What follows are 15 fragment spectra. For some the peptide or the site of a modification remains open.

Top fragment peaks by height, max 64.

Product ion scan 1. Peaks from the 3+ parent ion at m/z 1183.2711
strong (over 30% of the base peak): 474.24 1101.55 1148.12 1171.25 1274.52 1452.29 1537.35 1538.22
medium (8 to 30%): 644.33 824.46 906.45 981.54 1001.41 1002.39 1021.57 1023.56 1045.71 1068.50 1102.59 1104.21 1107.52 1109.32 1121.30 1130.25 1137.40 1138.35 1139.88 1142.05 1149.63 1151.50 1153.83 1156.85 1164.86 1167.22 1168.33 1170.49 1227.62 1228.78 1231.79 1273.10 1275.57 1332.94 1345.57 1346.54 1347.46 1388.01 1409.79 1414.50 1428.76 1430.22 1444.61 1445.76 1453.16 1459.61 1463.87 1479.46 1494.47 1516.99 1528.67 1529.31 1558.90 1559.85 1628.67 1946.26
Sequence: IPIPVSEGLDPLTLLTDDAQIASWNNEGLPSDR picked at isotope +1
Certainty: 0.85
Competing matches: anything else (0.15)
Calculated monoisotopic mass: 3545.7890 Da
Labelled peaks: y4 at 474.24 | y6 at 644.33 | b9 at 906.45 | y9 at 1001.41 | y9 iso1 at 1002.39 | b10 at 1021.57 | b21^2 at 1101.55 | b22^2 at 1137.40 | y21-H2O^2 at 1149.63 | y10-NH3 at 1170.49 | b12 at 1231.79 | y11 at 1274.52 | y11 iso1 at 1275.57 | y12 at 1345.57 | y12 iso1 at 1346.54 | b26^2 at 1388.01 | b14 at 1445.76 | b27^2 at 1452.29 | b29^2 at 1537.35 | b15 at 1558.90 | b15 iso1 at 1559.85

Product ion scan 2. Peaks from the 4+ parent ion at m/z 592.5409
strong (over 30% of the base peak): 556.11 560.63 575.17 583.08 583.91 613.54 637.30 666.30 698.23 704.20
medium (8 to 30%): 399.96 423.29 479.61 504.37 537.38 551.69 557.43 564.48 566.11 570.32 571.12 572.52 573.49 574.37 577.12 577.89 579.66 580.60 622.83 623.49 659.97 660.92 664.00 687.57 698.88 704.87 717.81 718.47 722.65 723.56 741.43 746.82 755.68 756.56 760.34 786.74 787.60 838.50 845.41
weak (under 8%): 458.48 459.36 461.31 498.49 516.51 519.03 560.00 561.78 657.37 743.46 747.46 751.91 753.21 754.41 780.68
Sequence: AGQNSADLVHPMPYSPELHFR picked at isotope +1
Certainty: 0.90
Competing matches: nothing close
Calculated monoisotopic mass: 2365.1273 Da
Labelled peaks: y4 at 572.52 | y14^3 at 575.17 | y15^3 at 613.54 | y16^3 at 637.30 | b13^2 at 659.97 | y17^3 at 666.30 | y11^2 at 687.57 | y18^3 at 704.20 | b14^2 at 741.43

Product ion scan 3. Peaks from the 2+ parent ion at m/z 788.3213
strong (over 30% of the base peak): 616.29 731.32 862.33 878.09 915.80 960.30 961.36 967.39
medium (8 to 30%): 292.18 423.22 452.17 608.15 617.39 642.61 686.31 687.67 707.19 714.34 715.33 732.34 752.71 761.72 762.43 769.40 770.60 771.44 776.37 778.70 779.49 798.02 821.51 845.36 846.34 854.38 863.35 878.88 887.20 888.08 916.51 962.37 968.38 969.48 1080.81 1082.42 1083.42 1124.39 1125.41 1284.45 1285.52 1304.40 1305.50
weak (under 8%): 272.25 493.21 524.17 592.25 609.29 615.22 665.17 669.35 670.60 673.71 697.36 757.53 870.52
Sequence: YAEEDPYDNAMTR picked at isotope +1
Certainty: 0.80
Competing matches: anything else (0.20)
Labelled peaks: b4 at 493.21 | y5 at 592.25 | b5 at 608.15 | b5 iso1 at 609.29 | y11^2 at 670.60 | y12-H2O^2 at 697.36 | y6 at 707.19 | precursor-H2O^2 at 778.70 | y7 at 870.52 | y8 at 967.39 | y8 iso1 at 968.38 | y9 at 1082.42 | y9 iso1 at 1083.42

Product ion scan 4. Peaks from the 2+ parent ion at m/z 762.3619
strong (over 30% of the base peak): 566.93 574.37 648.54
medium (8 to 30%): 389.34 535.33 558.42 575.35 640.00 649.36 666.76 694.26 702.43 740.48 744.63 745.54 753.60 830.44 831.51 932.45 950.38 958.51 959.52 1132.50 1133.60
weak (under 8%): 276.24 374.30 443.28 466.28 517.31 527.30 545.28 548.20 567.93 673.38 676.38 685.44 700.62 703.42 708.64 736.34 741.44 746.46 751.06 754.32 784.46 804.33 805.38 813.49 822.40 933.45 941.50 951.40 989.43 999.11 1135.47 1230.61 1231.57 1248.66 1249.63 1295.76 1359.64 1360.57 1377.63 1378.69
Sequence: EVYC(pam)QQQGQLEK
Certainty: 0.90
Competing matches: nothing close
Calculated monoisotopic mass: 1522.7086 Da
Labelled peaks: y2 at 276.24 | b3-H2O at 374.30 | y3 at 389.34 | y4 at 517.31 | b4-H2O at 548.20 | y9^2 at 566.93 | y5 at 574.37 | y5 iso1 at 575.35 | y10^2 at 648.54 | b5-H2O at 676.38 | y6-NH3 at 685.44 | b5 at 694.26 | y6 at 702.43 | y6 iso1 at 703.42 | precursor-H2O^2 at 753.60 | b6-H2O at 804.33 | y7-NH3 at 813.49 | b6 at 822.40 | y7 at 830.44 | y7 iso1 at 831.51 | b7-H2O at 932.45 | y8-NH3 at 941.50 | b7 at 950.38 | b7 iso1 at 951.40 | y8 at 958.51 | y8 iso1 at 959.52 | b8-H2O at 989.43 | y9 at 1132.50 | y9 iso1 at 1133.60 | b9 at 1135.47 | b10-H2O at 1230.61 | b10 at 1248.66 | b10 iso1 at 1249.63 | y10 at 1295.76 | b11-H2O at 1359.64

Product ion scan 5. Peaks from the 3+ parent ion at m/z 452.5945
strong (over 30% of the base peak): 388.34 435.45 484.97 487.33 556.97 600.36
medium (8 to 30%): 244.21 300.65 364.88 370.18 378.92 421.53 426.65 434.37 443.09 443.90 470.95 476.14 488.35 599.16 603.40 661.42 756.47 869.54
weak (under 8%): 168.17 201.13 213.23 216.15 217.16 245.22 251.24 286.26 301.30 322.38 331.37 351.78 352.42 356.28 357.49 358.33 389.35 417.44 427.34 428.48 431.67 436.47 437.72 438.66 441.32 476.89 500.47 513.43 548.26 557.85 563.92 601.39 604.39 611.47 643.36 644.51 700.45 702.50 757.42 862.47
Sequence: DNKVWLLVGSPK
Certainty: 0.90
Competing matches: nothing close
Calculated monoisotopic mass: 1354.7609 Da
Labelled peaks: y2 at 244.21 | y6^2 at 300.65 | y3 at 331.37 | b6^2 at 378.92 | y4 at 388.34 | y4 iso1 at 389.35 | b7^2 at 435.45 | b8^2 at 484.97 | y5 at 487.33 | y5 iso1 at 488.35 | b9^2 at 513.43 | b10^2 at 556.97 | y10^2 at 563.92 | y6 at 600.36 | y6 iso1 at 601.39 | b5 at 643.36 | b5 iso1 at 644.51 | b6 at 756.47 | b6 iso1 at 757.42 | b7 at 869.54

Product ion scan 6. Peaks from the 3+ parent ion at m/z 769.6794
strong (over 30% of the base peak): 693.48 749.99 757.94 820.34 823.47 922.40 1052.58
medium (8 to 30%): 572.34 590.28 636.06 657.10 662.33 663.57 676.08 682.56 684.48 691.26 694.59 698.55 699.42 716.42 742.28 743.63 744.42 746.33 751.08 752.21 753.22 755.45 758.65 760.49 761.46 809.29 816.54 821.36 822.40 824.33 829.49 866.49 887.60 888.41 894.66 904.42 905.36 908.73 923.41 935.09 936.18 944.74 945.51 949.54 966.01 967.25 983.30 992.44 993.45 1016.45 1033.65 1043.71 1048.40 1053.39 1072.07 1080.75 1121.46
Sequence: GFTLDQFINQC(cam)YGN(deam)TEDVGK
Certainty: 0.85
Competing matches: anything else (0.15)
Calculated monoisotopic mass: 2306.0161 Da
Labelled peaks: y10^2 at 572.34 | b6 at 662.33 | y12^2 at 693.48 | b12^2 at 744.42 | y13^2 at 749.99 | b7 at 809.29 | y8 at 820.34 | y8 iso1 at 821.36 | y14^2 at 823.47 | y15^2 at 887.60 | b8-H2O at 904.42 | b8 at 922.40 | b8 iso1 at 923.41 | y9 at 983.30 | b18^2 at 1052.58

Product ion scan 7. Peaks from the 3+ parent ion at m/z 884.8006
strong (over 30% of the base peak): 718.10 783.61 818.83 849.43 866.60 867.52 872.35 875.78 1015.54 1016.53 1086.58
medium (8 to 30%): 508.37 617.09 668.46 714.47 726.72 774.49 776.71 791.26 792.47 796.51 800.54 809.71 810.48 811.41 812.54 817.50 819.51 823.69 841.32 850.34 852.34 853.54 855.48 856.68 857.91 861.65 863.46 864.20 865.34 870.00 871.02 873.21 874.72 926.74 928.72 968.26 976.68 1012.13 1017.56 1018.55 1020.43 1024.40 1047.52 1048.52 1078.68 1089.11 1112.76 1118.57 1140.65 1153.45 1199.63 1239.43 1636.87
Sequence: AMPNTPALVQTGATVIAPGSSVLQGDR picked at isotope +1
Certainty: 0.90
Competing matches: nothing close
Calculated monoisotopic mass: 2650.3748 Da
Labelled peaks: y10^2 at 508.37 | b14-H2O^2 at 668.46 | b15-H2O^2 at 718.10 | y7 at 774.49 | b16^2 at 783.61 | b8 at 796.51 | b17^2 at 818.83 | y8 at 861.65 | y19^2 at 928.72 | y10 at 1015.54 | y10 iso1 at 1016.53 | y21^2 at 1020.43 | y11 at 1086.58 | b23^2 at 1089.11 | b24^2 at 1153.45 | y12 at 1199.63 | b26^2 at 1239.43 | b17 at 1636.87

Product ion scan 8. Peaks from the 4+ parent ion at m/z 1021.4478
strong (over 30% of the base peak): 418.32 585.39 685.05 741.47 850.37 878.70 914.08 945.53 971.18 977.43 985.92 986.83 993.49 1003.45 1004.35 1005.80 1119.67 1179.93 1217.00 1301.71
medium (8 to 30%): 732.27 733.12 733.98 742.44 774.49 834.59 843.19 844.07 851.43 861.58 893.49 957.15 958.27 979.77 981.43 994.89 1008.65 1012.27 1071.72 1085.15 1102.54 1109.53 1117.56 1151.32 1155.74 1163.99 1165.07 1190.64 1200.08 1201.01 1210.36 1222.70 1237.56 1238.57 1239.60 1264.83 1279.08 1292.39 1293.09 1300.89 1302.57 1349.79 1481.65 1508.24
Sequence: KVEVEPEEVDDVDNSAASDLTDNEPSQTSMTDSEPSSK picked at isotope +1
Certainty: 0.55
Competing matches: KVEVEPEEVDDVDN(deam)SAASDLTDNEPSQTSMTDSEPSSK (0.20); KVEVEPEEVDDVDNSAASDLTDN(deam)EPSQTSMTDSEPSSK (0.05); anything else (0.20)
Labelled peaks (best match): y4 at 418.32 | b5 at 585.39 | b12^2 at 685.05 | y14^2 at 741.47 | b15^2 at 843.19 | y8 at 850.37 | y8 iso1 at 851.43 | b16^2 at 878.70 | b17^2 at 914.08 | y18^2 at 971.18 | y9 at 981.43 | b20^2 at 1071.72 | y20^2 at 1085.15 | y22^2 at 1163.99 | b22^2 at 1179.93 | b25^2 at 1349.79 | y14 at 1481.65

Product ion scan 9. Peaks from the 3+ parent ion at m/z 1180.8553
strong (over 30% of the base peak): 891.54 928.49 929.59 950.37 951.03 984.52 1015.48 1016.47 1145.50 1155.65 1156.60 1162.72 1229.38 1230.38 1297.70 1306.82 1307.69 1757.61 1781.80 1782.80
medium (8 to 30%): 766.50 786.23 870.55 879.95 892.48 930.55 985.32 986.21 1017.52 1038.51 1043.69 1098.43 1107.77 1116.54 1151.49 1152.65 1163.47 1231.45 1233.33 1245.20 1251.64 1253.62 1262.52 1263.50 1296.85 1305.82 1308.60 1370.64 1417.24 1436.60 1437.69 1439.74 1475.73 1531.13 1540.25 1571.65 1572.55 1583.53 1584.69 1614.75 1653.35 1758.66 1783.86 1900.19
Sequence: WWSTNHGNDMPMNWPTFEEYSPELQNISK picked at isotope +2
Certainty: 0.90
Competing matches: nothing close
Calculated monoisotopic mass: 3537.5394 Da
Labelled peaks: b13^2 at 786.23 | y15^2 at 891.54 | y8 at 928.49 | y8 iso1 at 929.59 | y16^2 at 984.52 | y9 at 1015.48 | y9 iso1 at 1016.47 | b9 at 1098.43 | b18^2 at 1116.54 | y19^2 at 1155.65 | b10 at 1229.38 | b10 iso1 at 1230.38 | b20-H2O^2 at 1253.62 | b20^2 at 1262.52 | b21^2 at 1305.82 | y12 at 1436.60 | y12 iso1 at 1437.69 | b24^2 at 1475.73 | y26^2 at 1540.25 | b13 at 1571.65 | b13 iso1 at 1572.55 | y27^2 or y13 at 1583.53 | b27^2 at 1653.35 | b14 at 1757.61 | b14 iso1 at 1758.66 | y15 at 1781.80 | y15 iso1 at 1782.80

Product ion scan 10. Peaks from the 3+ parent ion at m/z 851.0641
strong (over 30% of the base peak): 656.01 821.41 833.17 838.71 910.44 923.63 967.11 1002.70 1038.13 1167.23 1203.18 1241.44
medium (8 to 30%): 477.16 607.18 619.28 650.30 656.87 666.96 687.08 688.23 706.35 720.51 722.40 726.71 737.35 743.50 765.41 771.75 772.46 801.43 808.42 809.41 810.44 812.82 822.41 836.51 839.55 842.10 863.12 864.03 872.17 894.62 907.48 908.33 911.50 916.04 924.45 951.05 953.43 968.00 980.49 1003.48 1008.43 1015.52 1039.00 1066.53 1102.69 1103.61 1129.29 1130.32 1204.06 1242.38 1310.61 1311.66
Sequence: AFEEAASGIDDIPFGVTSEADLFK + a sodium ion in place of a proton (+21.982 Da) (site open)
Certainty: 0.90
Competing matches: nothing close
Labelled peaks: b4 at 477.16 | b6 at 619.28 | y12^2 at 656.01 | b7 at 706.35 | y6 at 722.40 | b14^2 at 743.50 | b15^2 at 771.75 | y7 at 809.41 | y7 iso1 at 810.44 | b16^2 at 821.41 | y15^2 at 838.71 | b17^2 at 872.17 | y8 at 910.44 | y8 iso1 at 911.50 | y17^2 at 923.63 | y18^2 at 967.11 | y19^2 at 1002.70 | b20^2 at 1015.52 | y20^2 at 1038.13 | y10 at 1066.53 | y21^2 at 1102.69 | y22^2 at 1167.23 | b23^2 at 1203.18 | b12 at 1241.44 | b12 iso1 at 1242.38 | y12 at 1310.61 | y12 iso1 at 1311.66

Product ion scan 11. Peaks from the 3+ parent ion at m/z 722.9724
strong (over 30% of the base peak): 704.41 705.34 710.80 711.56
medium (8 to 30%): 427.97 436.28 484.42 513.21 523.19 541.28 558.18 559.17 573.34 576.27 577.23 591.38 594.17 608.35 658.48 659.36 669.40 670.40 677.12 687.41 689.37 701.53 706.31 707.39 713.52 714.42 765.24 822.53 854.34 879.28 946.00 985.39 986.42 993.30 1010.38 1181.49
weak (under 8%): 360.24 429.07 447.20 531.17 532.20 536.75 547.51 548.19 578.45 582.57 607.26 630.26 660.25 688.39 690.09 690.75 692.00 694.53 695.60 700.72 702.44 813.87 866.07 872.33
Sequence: HVTC(cam)TEGSISTNNNQSC(cam)EK picked at isotope +1
Certainty: 0.80
Competing matches: HVTC(cam)TEGSISTN(deam)NNQSC(cam)EK (0.05); anything else (0.15)
Labelled peaks (best match): y3 at 436.28 | b9-H2O^2 at 484.42 | y4 at 523.19 | b10^2 at 536.75 | y10^2 at 591.38 | b13^2 at 701.53 | y13-H2O^2 at 710.80 | y6 at 765.24 | b15^2 at 822.53 | b8-H2O at 854.34 | b16^2 at 866.07 | b8 at 872.33 | y7 at 879.28 | b17^2 at 946.00 | b9 at 985.39 | b9 iso1 at 986.42 | y8 at 993.30 | b18^2 at 1010.38 | y10 at 1181.49

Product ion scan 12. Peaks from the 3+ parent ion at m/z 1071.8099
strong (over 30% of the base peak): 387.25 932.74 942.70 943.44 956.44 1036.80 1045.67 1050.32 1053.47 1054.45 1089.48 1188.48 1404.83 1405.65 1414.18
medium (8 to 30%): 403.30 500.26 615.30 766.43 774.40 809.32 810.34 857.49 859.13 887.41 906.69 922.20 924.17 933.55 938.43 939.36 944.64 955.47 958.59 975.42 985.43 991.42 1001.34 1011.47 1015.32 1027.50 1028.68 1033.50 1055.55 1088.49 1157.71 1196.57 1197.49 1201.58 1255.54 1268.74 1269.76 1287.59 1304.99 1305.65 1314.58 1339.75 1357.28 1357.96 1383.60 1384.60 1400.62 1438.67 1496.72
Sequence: EC(cam)LEELLNSPDAEAGGMAAMYGTSQ(deam)SIPDR
Certainty: 0.50
Competing matches: EC(cam)LEELLNSPDAEAGGMAAMYGTSQSIPDR picked at isotope +1 (0.25); anything else (0.25)
Labelled peaks (best match): y3 at 387.25 | b3 at 403.30 | y4 at 500.26 | b6 at 774.40 | y17^2 at 857.49 | b7 at 887.41 | y18^2 at 922.20 | b8 at 1001.34 | y20^2 at 1015.32 | b20^2 at 1045.67 | b9 at 1088.49 | y11 at 1255.54 | b26^2 at 1357.96 | b27^2 at 1414.18

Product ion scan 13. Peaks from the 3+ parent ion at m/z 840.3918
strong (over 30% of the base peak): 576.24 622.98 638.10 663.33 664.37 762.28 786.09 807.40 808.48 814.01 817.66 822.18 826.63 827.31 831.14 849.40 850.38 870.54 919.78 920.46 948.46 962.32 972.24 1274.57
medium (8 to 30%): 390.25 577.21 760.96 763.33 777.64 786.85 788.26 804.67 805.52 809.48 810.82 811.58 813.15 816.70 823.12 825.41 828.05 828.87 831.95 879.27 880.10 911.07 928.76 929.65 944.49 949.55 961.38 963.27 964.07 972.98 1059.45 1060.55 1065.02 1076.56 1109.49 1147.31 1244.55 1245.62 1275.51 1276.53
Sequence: FEERPDAVDN(deam)TPAQVSVSGESGAR
Certainty: 0.75
Competing matches: FEERPDAVDNTPAQ(deam)VSVSGESGAR (0.05); anything else (0.20)
Labelled peaks (best match): y4 at 390.25 | y6 at 576.24 | y6 iso1 at 577.21 | y13^2 at 622.98 | y7 at 663.33 | y7 iso1 at 664.37 | y8 at 762.28 | y8 iso1 at 763.33 | y16^2 at 788.26 | y9 at 849.40 | y9 iso1 at 850.38 | b16-H2O^2 at 870.54 | b16^2 at 879.27 | b8 at 944.49 | y10 at 948.46 | y10 iso1 at 949.55 | b9 at 1059.45 | y11 at 1076.56 | b21^2 at 1109.49 | y13 at 1244.55 | y13 iso1 at 1245.62

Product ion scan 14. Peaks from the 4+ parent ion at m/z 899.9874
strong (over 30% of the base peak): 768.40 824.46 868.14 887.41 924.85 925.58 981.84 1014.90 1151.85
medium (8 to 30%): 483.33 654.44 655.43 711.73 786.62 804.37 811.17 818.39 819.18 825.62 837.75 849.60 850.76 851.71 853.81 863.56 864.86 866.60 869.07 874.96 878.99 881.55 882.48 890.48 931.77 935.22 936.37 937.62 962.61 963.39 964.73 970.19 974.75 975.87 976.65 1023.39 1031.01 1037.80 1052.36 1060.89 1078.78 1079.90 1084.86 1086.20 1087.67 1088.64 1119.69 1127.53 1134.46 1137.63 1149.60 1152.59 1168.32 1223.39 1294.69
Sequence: AIEQLVGLLNDQPEEVLVNVVGGLGELAKDPPNR picked at isotope +1
Certainty: 0.70
Competing matches: AIEQLVGLLNDQPEEVLVN(deam)VVGGLGELAKDPPNR (0.05); anything else (0.25)
Labelled peaks (best match): y4 at 483.33 | b6 at 654.44 | b6 iso1 at 655.43 | y22^3 at 768.40 | b8 at 824.46 | b8 iso1 at 825.62 | y17^2 at 868.14 | y25^3 at 887.41 | y18^2 at 924.85 | b17^2 at 931.77 | b9 at 937.62 | y29^3 at 1014.90 | b20^2 at 1087.67 | y22^2 at 1151.85 | b12 at 1294.69

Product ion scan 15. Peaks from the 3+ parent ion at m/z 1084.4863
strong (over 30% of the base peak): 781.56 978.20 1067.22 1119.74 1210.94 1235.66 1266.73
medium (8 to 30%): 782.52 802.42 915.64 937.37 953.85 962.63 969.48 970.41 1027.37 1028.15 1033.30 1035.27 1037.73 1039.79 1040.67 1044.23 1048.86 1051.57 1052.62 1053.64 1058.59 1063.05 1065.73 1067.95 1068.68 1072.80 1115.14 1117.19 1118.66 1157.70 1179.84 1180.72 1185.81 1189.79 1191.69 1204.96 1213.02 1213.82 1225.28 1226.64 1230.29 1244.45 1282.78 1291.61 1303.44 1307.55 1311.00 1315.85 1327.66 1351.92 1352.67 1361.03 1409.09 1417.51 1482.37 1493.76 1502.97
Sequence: TIREEMNDESDDFLDLFENGVSYIEGGR picked at isotope +1
Certainty: 0.70
Competing matches: TIREEMN(deam)DESDDFLDLFENGVSYIEGGR (0.10); anything else (0.20)
Labelled peaks (best match): y7 at 781.56 | y7 iso1 at 782.52 | y9 at 937.37 | b16^2 at 962.63 | y10 at 1051.57 | y10 iso1 at 1052.62 | y19^2 at 1067.22 | b9 at 1118.66 | b19^2 at 1157.70 | y11 at 1180.72 | b21^2 at 1235.66 | y12 at 1327.66 | b24^2 or b12-H2O at 1417.51

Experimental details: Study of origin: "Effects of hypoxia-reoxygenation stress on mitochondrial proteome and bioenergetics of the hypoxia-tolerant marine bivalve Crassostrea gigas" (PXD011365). The sample is from Magallana gigas. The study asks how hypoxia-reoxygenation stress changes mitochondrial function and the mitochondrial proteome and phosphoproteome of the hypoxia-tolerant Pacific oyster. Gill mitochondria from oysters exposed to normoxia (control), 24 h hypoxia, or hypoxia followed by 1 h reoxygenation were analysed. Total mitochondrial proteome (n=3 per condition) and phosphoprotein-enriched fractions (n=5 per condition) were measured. Digested with trypsin. MS2 resolution: low (0.5 m/z tolerance).